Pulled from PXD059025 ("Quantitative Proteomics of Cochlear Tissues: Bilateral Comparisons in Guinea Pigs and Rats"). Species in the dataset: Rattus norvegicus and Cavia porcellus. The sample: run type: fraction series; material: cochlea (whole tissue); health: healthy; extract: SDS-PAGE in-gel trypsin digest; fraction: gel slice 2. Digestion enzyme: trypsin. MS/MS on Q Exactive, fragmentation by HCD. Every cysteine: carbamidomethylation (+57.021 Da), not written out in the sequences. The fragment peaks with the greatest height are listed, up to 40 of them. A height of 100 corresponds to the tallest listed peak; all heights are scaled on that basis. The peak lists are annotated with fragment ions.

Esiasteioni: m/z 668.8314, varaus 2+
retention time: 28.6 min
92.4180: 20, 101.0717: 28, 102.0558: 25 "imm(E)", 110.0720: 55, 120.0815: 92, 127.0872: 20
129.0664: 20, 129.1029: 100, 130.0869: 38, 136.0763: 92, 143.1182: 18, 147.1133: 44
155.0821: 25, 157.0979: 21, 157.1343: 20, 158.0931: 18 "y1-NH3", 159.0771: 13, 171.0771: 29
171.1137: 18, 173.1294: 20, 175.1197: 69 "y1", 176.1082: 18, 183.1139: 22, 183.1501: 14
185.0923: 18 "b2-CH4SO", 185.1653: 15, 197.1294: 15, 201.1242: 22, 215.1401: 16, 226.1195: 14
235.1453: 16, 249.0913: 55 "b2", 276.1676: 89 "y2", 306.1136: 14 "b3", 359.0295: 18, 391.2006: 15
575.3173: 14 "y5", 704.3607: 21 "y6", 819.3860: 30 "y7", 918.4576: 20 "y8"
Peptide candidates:
1) M(ox)TGLVDEAIDTR: 99%
Chemical formula: C54H93N15O22S
Error: +10.6 ppm
Matched intensity: 30%
Source protein: Vinculin (VCL, A0A286XX31)
Neutral mass: 1335.648 Da
Order not shown by the fragments: M1-T2, A8-D10